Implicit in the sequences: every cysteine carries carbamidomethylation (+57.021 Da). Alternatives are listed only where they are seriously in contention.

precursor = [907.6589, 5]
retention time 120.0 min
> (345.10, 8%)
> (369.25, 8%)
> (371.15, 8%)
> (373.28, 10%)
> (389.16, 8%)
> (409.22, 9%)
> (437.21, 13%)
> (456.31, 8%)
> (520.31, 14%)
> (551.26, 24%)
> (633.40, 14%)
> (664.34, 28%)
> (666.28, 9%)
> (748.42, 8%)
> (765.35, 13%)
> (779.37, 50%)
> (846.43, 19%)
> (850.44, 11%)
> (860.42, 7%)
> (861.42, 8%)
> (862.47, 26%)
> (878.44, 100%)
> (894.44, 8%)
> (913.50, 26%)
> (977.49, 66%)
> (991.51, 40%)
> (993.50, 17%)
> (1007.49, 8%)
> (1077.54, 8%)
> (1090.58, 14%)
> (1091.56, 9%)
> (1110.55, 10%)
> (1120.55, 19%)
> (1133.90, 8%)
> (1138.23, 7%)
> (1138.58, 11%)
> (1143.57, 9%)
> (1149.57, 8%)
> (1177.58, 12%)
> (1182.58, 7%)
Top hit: not identified
Measured neutral mass: 4533.258 Da

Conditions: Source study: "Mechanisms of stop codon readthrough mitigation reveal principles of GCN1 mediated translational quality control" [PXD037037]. The study covers Caenorhabditis elegans and Homo sapiens. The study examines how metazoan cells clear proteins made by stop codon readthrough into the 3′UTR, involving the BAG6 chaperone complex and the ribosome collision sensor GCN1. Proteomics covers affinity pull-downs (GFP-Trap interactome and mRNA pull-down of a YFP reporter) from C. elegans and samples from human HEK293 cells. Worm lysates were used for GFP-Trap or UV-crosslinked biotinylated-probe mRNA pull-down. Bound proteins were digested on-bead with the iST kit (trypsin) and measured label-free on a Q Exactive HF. The digestion used trypsin. Tandem mass spectra were obtained on Q Exactive HF by means of HCD fragmentation.